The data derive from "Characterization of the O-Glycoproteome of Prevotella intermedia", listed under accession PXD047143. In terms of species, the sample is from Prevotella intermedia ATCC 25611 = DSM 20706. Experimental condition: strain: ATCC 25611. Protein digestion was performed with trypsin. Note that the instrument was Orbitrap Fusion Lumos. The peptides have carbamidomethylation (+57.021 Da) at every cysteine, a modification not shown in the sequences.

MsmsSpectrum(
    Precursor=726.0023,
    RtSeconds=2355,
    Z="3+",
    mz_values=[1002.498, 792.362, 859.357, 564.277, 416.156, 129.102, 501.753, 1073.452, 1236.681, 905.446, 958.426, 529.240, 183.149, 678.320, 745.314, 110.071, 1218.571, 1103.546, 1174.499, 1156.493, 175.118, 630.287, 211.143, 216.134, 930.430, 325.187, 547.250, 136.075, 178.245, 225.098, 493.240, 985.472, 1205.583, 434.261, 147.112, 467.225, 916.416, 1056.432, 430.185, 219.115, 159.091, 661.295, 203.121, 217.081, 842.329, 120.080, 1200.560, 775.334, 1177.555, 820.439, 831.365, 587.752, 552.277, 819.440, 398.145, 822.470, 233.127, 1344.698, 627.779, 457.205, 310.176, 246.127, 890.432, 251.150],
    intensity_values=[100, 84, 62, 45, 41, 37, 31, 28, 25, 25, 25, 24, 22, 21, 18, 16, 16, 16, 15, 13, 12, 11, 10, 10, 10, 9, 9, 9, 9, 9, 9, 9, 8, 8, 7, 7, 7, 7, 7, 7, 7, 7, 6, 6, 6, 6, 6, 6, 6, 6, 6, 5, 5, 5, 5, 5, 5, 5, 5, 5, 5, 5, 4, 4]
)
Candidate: DYHITDNVDTPINNPYER
Match confidence: almost certain
Other candidates: none
Formula: C94H138N26O34; Theoretical neutral mass: 2174.9869 Da; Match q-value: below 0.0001; Observed mass: 2174.985 Da; Order not shown by the fragments: D1-H3, Y16-E17
Annotation: 110.071 = H immonium | 136.075 = Y immonium | 175.118 = y1 | 183.149 = int PI-CO | 211.143 = int PI | 217.081 = int TD | 251.150 = int HI | 325.187 = int PIN | 398.145 = b3-H2O | 416.156 = b3 | 430.185 = b7++ | 467.225 = y3 | 493.240 = y8-NH3++ | 501.753 = y8++ | 529.240 = b4 | 547.250 = y4-NH3 | 552.277 = y9++ | 564.277 = y4 | 587.752 = b10++ | 630.287 = b5 | 661.295 = y5-NH3 | 678.320 = y5 | 745.314 = b6 | 775.334 = y6-NH3 | 792.362 = y6 | 831.365 = a7 | 842.329 = b7-NH3 | 859.357 = b7 | 905.446 = y7 | 930.430 = a8 | 958.426 = b8 | 985.472 = y8-NH3 | 1002.498 = y8 | 1056.432 = b9-NH3 | 1073.452 = b9 | 1103.546 = y9 | 1156.493 = b10-H2O | 1174.499 = b10 | 1200.560 = y10-H2O | 1218.571 = y10